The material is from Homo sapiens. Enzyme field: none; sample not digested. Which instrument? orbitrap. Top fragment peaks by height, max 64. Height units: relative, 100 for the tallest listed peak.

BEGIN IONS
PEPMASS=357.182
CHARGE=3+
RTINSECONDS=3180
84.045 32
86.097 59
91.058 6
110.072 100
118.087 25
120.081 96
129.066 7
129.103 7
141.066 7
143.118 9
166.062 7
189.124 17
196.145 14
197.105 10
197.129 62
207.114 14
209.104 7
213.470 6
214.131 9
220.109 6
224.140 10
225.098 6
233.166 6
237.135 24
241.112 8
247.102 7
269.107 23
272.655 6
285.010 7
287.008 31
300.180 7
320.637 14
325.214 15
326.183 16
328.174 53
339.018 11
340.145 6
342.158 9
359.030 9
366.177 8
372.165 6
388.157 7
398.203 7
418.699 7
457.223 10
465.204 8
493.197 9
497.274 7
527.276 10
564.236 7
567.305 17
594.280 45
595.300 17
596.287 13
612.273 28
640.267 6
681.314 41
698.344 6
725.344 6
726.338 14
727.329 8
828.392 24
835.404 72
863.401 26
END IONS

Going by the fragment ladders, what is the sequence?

The precursor is at m/z 357.182, its charge is 3+, and its neutral mass is 1068.524 Da.

Stepping through the y ions from the C-terminus, beginning from water plus a proton (19.018):
y1 118.087: +99.069 = V
y2 189.124: +71.037 = A
y3 326.183: +137.059 = H
y4 457.223: +131.040 = M
y5 594.280: +137.057 = H
y6 681.314: +87.034 = S
Remaining mass between the last y ion and MH+: 388.22 = an unassigned stretch

Reading, N- to C-terminus: [gap 388.22]SHMHAV (unresolved stretches are given as masses).

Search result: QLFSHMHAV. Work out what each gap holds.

388.22: QLF, 388.211 by calculation
The whole peptide comes to 1068.517 Da, against 1068.524 measured.

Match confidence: very strong
Interpreted peaks: 84.05: immonium Q-17 | 86.10: immonium L/I | 110.07: immonium H | 118.09: y1 | 120.08: immonium F | 189.12: y2 | 197.11: SH-28 internal | 209.10: HA internal | 224.14: b2-18 | 225.10: SH internal | 241.11: HM-28 internal | 269.11: HM internal | 326.18: y3 | 340.15: MHA internal | 372.17: FSH internal | 457.22: y4 | 493.20: SHMH internal | 594.28: y5 | 595.30: b5-18 | 596.29: b5-17 | 681.31: y6 | 726.34: b6-18 | 727.33: b6-17 | 863.40: b7-18